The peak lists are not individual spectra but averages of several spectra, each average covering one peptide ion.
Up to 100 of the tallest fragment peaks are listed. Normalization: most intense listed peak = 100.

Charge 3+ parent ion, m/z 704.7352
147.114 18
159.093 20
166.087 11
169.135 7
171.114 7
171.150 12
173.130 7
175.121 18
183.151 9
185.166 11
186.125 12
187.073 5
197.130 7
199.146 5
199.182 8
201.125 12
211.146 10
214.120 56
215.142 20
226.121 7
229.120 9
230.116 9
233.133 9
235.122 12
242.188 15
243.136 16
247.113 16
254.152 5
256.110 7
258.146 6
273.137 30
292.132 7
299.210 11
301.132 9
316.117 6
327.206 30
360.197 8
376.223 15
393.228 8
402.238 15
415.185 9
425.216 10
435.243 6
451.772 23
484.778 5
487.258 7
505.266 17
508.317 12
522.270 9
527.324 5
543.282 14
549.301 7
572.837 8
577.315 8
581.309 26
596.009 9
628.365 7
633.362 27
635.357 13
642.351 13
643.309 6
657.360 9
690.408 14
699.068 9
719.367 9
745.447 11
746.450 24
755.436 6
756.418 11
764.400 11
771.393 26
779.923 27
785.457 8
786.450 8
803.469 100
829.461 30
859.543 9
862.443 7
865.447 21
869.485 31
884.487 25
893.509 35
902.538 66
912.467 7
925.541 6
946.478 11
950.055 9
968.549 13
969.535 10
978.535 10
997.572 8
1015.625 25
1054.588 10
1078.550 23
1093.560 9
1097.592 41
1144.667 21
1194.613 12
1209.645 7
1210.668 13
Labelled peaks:
- y1 +K, 147.114
- y3 +TQ, 376.223
- y4 +E, 505.266
- y5 +K, 633.362
- y6 +I, 746.450
- y7 +G, 803.469
- y7(2+), 402.238
- y8 +V, 902.538
- y8(2+), 451.772
- y9 +I, 1015.625
- y9(2+), 508.317
- y10 +E, 1144.667
- y10(2+), 572.837
- y14(2+), 779.923
- y15(2+) +V, 829.461
- y16(2+) +K, 893.509
- y16(3+), 596.009
- y17(2+) +I, 950.055
- b2 +(+43.01)-GI, 214.120
- b3 +I, 327.206
- b8, 869.485
- b8(2+), 435.243
- b9 +V, 968.549
- b9(2+), 484.778
- b10 +E, 1097.592
- b10(2+), 549.301
- b11 +I, 1210.668
- y2-NH3, 258.146
- y4-H2O, 487.258
- y7-H2O, 785.457
- y7-NH3, 786.450
- a2, 186.125
- a3, 299.210
- parent-NH3(3+), 699.068
- internal GI, 171.114
- internal GE, 187.073
- internal EV-CO, 201.125
- internal EI-CO, 215.142
- internal EV, 229.120
- internal TQ, 230.116
- internal IK, 242.188
- internal EI, 243.136
- internal GEE, 316.117
- internal VGEE, 415.185
Likeliest peptide: (+43.01)-GIIKVGEEVEIVGIKETQK (99%)
Modified residues: carbamylation on the N-terminus | Formula: C93H162N24O31 | Share of listed intensity explained: 58% | Bonds covered: 14 of 18 | Order taken from the database: G1-I2, G6-E8, T17-Q18

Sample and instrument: The analysed material came from Escherichia coli. Fragmentation type: HCD.